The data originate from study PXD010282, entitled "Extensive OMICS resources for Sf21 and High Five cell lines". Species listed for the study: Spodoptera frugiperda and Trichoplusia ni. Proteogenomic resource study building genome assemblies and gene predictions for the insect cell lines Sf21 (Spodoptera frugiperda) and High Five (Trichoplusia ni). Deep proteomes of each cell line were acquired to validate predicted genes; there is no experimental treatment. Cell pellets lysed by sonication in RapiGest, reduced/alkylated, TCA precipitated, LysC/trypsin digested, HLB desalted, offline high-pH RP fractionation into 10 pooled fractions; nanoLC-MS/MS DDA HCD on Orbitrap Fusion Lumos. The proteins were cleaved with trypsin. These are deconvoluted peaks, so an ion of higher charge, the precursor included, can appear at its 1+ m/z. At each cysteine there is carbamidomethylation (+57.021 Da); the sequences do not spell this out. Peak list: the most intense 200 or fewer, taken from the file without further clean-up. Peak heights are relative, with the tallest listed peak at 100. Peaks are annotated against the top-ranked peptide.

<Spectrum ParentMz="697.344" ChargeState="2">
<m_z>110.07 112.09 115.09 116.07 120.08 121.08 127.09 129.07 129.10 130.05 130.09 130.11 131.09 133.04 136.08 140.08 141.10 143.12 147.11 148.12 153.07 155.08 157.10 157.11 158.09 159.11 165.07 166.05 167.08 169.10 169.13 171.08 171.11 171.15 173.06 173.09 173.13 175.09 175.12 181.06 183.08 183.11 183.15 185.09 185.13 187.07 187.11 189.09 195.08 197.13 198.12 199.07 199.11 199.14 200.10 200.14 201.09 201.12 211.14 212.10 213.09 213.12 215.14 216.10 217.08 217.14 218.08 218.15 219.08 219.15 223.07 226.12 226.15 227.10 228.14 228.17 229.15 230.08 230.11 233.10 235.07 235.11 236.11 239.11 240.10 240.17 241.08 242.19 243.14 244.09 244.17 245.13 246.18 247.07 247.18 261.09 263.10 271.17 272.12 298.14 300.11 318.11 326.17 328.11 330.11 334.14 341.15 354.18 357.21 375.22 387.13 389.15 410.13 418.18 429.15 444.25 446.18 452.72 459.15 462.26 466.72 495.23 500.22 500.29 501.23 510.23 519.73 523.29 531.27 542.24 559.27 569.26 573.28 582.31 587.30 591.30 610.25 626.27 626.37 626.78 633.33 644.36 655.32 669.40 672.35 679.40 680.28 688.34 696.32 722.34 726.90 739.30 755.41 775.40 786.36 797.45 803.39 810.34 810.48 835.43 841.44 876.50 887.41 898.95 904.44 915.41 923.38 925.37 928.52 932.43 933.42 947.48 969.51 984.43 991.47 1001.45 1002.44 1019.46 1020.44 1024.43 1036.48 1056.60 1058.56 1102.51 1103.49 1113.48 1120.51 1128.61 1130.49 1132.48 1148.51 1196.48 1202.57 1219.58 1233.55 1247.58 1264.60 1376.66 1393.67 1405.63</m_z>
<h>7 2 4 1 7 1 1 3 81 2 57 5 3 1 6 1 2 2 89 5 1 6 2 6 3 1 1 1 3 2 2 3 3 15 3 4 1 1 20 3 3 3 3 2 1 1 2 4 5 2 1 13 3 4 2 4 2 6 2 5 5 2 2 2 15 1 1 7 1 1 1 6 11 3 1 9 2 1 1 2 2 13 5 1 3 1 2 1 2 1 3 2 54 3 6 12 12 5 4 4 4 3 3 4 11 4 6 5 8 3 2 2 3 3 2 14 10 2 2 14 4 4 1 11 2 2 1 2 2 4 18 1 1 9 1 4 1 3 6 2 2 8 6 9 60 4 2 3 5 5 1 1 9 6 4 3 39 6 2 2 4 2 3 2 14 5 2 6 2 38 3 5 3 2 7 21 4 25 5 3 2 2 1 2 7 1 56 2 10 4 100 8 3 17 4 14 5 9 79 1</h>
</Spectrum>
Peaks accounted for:
y1 147.11
y2 246.18
y3 375.22
y4 462.26
y5 591.30
y6 722.34
y7 835.43
b3 446.18
b4 559.27
b5 672.35
b6 803.39
b7 932.43
b7^2 466.72
b8 1019.46
b8^2 510.23
b9 1148.51
b10 1247.58
y1-18 129.10
y1-17 130.09
y2-18 228.17
y2-17 229.15
y3-18 357.21
y4-18 444.25
y5-18 573.28
y10-18 1219.58
b2-17 300.11
b3-17 429.15
b4-17 542.24
b5-17 655.32
b6-17 786.36
b7-17 915.41
b8-18 1001.45
b8-17 1002.44
b8-18^2 501.23
a3 418.18
a4 531.27
a5 644.36
a6 775.40
a7 904.44
a8 991.47
a9 1120.51
parent-18^2 688.34
parent 1393.67
ES-28 internal 189.09
ES-18 internal 199.07
EI-28 internal 215.14
ES internal 217.08
IM-28 internal 217.14
ME-28 internal 233.10
EI internal 243.14
IM internal 245.13
ME internal 261.09
immonium R-17 112.09
immonium C(cam) 133.04
y1-18 isotope 130.11
y1-17 isotope 131.09
y1 isotope 148.12
ES internal isotope 218.08
y2 isotope 247.18
Sequence: RCEIIMESEVK (confident)
Modifications: only the fixed ones
Calculated mass: 1392.6741 Da
Intensity explained: 65%
Species: Spodoptera frugiperda
Residues whose order the peaks leave open: R1-E3